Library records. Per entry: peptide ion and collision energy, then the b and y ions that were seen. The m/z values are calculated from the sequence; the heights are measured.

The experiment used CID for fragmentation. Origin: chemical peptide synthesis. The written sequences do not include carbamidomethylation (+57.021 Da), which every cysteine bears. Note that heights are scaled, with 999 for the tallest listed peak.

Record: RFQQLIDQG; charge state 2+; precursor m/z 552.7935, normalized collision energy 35
204.098   40 = y(2)
319.125   300 = y(3)
337.193   40 = b(5) 2+
393.735   170 = b(6) 2+
432.235   150 = b(3)
451.248   110 = b(7) 2+
515.277   549 = b(8) 2+
545.293   30 = y(5)
560.294   50 = b(4)
673.378   290 = b(5)
786.462   999 = b(6)
801.410   20 = y(7)
901.489   160 = b(7)

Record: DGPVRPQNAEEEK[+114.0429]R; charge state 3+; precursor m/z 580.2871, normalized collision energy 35
175.119   53 = y(1)
270.108   53 = b(3)
338.175   53 = y(4) 2+
369.177   53 = b(4)
375.698   105 = b(7) 2+
402.696   79 = y(5) 2+
417.257   526 = y(2)
432.720   237 = b(8) 2+
438.215   131 = y(6) 2+
468.238   999 = b(9) 2+
495.236   131 = y(7) 2+
525.278   342 = b(5)
532.760   605 = b(10) 2+
546.299   447 = y(3)
559.265   79 = y(8) 2+
597.281   210 = b(11) 2+
607.792   578 = y(9) 2+
661.802   131 = b(12) 2+
675.342   973 = y(4)
685.842   605 = y(10) 2+
735.376   210 = y(11) 2+
750.389   131 = b(7)
782.871   131 = b(13) 2+
783.903   368 = y(12) 2+
804.385   842 = y(5)
812.414   79 = y(13) 2+
864.432   105 = b(8)
875.422   131 = y(6)
935.469   105 = b(9)
989.465   53 = y(7)
1064.512   53 = b(10)

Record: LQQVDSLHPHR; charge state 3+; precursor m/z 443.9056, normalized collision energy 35
242.150   160 = b(2)
273.648   10 = y(4) 2+
370.208   30 = b(3)
373.706   80 = y(6) 2+
409.231   90 = y(3)
431.220   80 = y(7) 2+
461.243   20 = b(8) 2+
480.754   200 = y(8) 2+
544.783   999 = y(9) 2+
546.290   150 = y(4)
578.299   10 = b(10) 2+
584.304   20 = b(5)
608.813   60 = y(10) 2+

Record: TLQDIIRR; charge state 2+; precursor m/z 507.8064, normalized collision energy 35
175.119   649 = y(1)
215.139   250 = b(2)
279.198   999 = y(4) 2+
331.220   83 = y(2)
336.711   166 = y(5) 2+
343.198   117 = b(3)
400.741   599 = y(6) 2+
420.751   17 = b(7) 2+
444.304   200 = y(3)
457.283   166 = y(7) 2+
458.225   416 = b(4)
557.388   782 = y(4)
571.309   67 = b(5)
672.415   166 = y(5)
684.393   17 = b(6)
800.474   283 = y(6)
840.494   599 = b(7)

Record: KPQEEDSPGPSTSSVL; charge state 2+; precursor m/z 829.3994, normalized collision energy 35
354.214   10 = b(3)
405.234   20 = y(4)
483.256   41 = b(4)
484.720   41 = b(9) 2+
506.282   20 = y(5)
576.762   10 = b(11) 2+
612.299   51 = b(5)
627.286   82 = b(12) 2+
670.802   71 = b(13) 2+
690.367   133 = y(7)
714.318   184 = b(14) 2+
727.326   296 = b(6)
747.388   71 = y(8)
763.852   999 = b(15) 2+
814.358   724 = b(7)
844.441   571 = y(9)
911.411   41 = b(8)
931.473   204 = y(10)
968.432   153 = b(9)
1046.500   31 = y(11)
1065.485   20 = b(10)
1152.517   112 = b(11)
1175.543   20 = y(12)
1253.564   122 = b(12)
1340.596   71 = b(13)
1427.629   41 = b(14)
1432.644   20 = y(14)

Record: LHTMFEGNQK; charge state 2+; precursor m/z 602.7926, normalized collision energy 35
251.150   609 = b(2)
315.657   10 = b(5) 2+
352.198   120 = b(3)
380.178   10 = b(6) 2+
389.214   40 = y(3)
446.236   150 = y(4)
465.711   60 = b(8) 2+
477.721   10 = y(8) 2+
483.238   50 = b(4)
529.740   10 = b(9) 2+
546.251   360 = y(9) 2+
575.278   120 = y(5)
630.307   70 = b(5)
722.347   190 = y(6)
759.349   80 = b(6)
816.371   30 = b(7)
853.387   250 = y(7)
930.414   20 = b(8)
954.435   999 = y(8)
1058.472   50 = b(9)

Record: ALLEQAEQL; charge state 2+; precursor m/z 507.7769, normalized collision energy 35
185.128   90 = b(2)
260.160   393 = y(2)
298.213   135 = b(3)
389.203   270 = y(3)
427.255   471 = b(4)
460.240   460 = y(4)
555.314   528 = b(5)
588.299   370 = y(5)
626.351   348 = b(6)
717.341   225 = y(6)
755.393   763 = b(7)
830.425   79 = y(7)
883.452   999 = b(8)

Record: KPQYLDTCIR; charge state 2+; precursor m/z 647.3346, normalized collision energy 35
226.155   180 = b(2)
288.203   20 = y(2)
354.214   40 = b(3)
389.200   100 = y(6) 2+
448.234   40 = y(3)
503.737   20 = b(8) 2+
517.277   60 = b(4)
534.761   20 = y(8) 2+
549.281   999 = y(4)
583.287   749 = y(9) 2+
630.361   130 = b(5)
664.308   240 = y(5)
745.388   579 = b(6)
777.392   280 = y(6)
846.436   20 = b(7)
940.456   609 = y(7)
1006.466   30 = b(8)
1068.514   350 = y(8)
1119.550   70 = b(9)
1165.567   390 = y(9)

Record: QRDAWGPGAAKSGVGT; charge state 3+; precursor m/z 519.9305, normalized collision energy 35
177.087   45 = y(2)
329.159   23 = b(5) 2+
345.693   11 = y(8) 2+
357.670   125 = b(6) 2+
400.194   11 = b(3)
406.196   182 = b(7) 2+
420.209   79 = y(5)
422.730   999 = y(10) 2+
434.707   272 = b(8) 2+
451.241   556 = y(11) 2+
470.225   613 = b(9) 2+
471.231   114 = b(4)
505.744   182 = b(10) 2+
544.280   45 = y(12) 2+
548.304   182 = y(6)
569.791   91 = b(11) 2+
613.307   23 = b(12) 2+
619.341   431 = y(7)
637.312   23 = y(14) 2+
641.818   57 = b(13) 2+
657.310   329 = b(5)
690.378   159 = y(8)
691.352   431 = b(14) 2+
714.332   636 = b(6)
715.363   261 = y(15) 2+
719.863   318 = b(15) 2+
747.400   125 = y(9)
844.452   79 = y(10)
868.406   23 = b(8)
901.474   23 = y(11)
939.443   11 = b(9)

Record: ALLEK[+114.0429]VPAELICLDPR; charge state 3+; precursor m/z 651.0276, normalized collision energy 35
272.172   549 = y(2)
298.213   120 = b(3)
330.660   160 = y(5) 2+
387.199   390 = y(3)
427.255   70 = b(4)
433.261   20 = b(7) 2+
443.744   70 = y(7) 2+
468.779   40 = b(8) 2+
500.283   380 = y(4)
508.266   20 = y(8) 2+
533.301   90 = b(9) 2+
543.784   40 = y(9) 2+
589.843   759 = b(10) 2+
592.311   859 = y(10) 2+
641.845   360 = y(11) 2+
660.313   999 = y(5)
669.393   210 = b(5)
726.400   140 = b(12) 2+
762.914   200 = y(12) 2+
768.461   719 = b(6)
773.397   270 = y(6)
782.942   150 = b(13) 2+
827.435   250 = y(13) 2+
840.455   240 = b(14) 2+
865.514   30 = b(7)
883.977   490 = y(14) 2+
886.482   70 = y(7)
888.982   20 = b(15) 2+
936.551   40 = b(8)
1015.524   20 = y(8)
1065.594   80 = b(9)
1178.678   140 = b(10)
1183.614   30 = y(10)
1291.762   70 = b(11)

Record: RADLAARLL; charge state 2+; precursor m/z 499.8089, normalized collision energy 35
228.146   50 = b(2)
236.666   30 = y(4) 2+
245.186   120 = y(2)
264.150   20 = b(5) 2+
299.669   30 = b(6) 2+
343.172   659 = b(3)
377.720   579 = b(7) 2+
386.240   90 = y(7) 2+
401.287   30 = y(3)
421.758   120 = y(8) 2+
434.262   999 = b(8) 2+
456.257   380 = b(4)
472.324   150 = y(4)
527.294   130 = b(5)
543.361   100 = y(5)
598.331   110 = b(6)
656.445   759 = y(6)
754.432   120 = b(7)
771.472   110 = y(7)
842.509   90 = y(8)
867.516   100 = b(8)

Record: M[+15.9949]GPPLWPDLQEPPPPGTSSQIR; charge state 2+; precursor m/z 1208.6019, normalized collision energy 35
503.294   10 = y(4)
512.254   50 = b(5)
590.326   30 = y(5)
698.333   220 = b(6)
845.448   60 = y(8)
910.413   20 = b(8)
942.500   70 = y(9)
952.979   50 = y(17) 2+
1023.497   40 = b(9)
1039.553   110 = y(10)
1106.573   420 = y(20) 2+
1135.084   30 = y(21) 2+
1136.606   999 = y(11)
1151.555   60 = b(10)
1265.648   100 = y(12)
1280.598   440 = b(11)
1377.651   40 = b(12)
1393.707   50 = y(13)
1474.703   40 = b(13)
1506.791   70 = y(14)
1571.756   30 = b(14)
1621.818   20 = y(15)
1718.871   490 = y(16)
1826.878   10 = b(17)
1904.950   90 = y(17)

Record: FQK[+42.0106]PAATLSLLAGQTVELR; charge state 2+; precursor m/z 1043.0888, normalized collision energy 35
417.246   70 = y(3)
446.240   320 = b(3)
516.314   60 = y(4)
614.330   30 = b(5)
617.362   140 = y(5)
642.372   130 = b(12) 2+
685.367   90 = b(6)
700.909   10 = y(13) 2+
745.420   70 = y(6)
785.435   20 = b(15) 2+
786.414   60 = b(7)
802.442   579 = y(7)
820.473   40 = y(16) 2+
873.479   559 = y(8)
899.499   170 = b(8)
905.525   400 = y(17) 2+
956.033   30 = b(18) 2+
969.555   30 = y(18) 2+
986.531   410 = b(9)
1099.647   250 = y(10)
1186.679   400 = y(11)
1212.699   210 = b(11)
1283.736   250 = b(12)
1299.763   220 = y(12)
1340.757   50 = b(13)
1400.811   300 = y(13)
1468.816   100 = b(14)
1471.848   120 = y(14)
1542.885   30 = y(15)
1569.864   30 = b(15)
1639.938   999 = y(16)
1668.932   60 = b(16)
1797.974   40 = b(17)
1810.043   40 = y(17)
1911.059   50 = b(18)